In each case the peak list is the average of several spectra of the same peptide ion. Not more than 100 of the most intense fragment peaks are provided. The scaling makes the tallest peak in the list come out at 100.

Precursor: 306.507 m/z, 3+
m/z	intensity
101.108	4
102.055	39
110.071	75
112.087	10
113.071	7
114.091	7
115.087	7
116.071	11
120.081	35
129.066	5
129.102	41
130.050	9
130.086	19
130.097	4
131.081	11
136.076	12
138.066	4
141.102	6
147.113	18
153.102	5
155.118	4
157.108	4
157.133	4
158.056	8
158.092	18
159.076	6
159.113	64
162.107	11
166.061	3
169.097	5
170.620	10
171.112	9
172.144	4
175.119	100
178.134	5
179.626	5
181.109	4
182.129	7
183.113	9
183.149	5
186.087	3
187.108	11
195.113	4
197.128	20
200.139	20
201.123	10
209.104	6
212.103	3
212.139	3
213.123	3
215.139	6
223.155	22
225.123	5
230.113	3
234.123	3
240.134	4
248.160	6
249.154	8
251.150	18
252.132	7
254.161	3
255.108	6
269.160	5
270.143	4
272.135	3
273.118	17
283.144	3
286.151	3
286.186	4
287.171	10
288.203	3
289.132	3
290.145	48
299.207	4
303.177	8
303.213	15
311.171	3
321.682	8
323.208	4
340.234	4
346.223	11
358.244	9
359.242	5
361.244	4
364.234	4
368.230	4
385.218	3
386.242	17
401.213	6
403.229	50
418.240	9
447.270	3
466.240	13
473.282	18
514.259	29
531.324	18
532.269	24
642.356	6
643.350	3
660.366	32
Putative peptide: KASVEIDR (very strong, 99%)
Formula: C38H68N12O14 | Theoretical neutral mass: 916.4978 Da | Intensity explained: 36% | Backbone bonds with an ion: 6 of 7 | Protein: Large ribosomal subunit protein bL20 (rplT, P0A7L3) | Taxon: Escherichia coli | Residues whose order the peaks leave open: K1-A2
Assignments:
a1 101.108
immonium E 102.055
immonium R-NH3 112.087
y1-H2O 157.108
y1-NH3 158.092
a2 172.144
y1 175.119
b2-H2O 182.129
b2-NH3 183.113
b2 200.139
b3-H2O 269.160
b3-NH3 270.143
y2-H2O 272.135
y2-NH3 273.118
b3 287.171
y2 290.145
a4 358.244
b4-H2O 368.230
y3-H2O 385.218
b4 386.242
y3 403.229
y4-H2O 514.259
y4 532.269

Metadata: The sample under study is from Escherichia coli. Fragmentation type: HCD.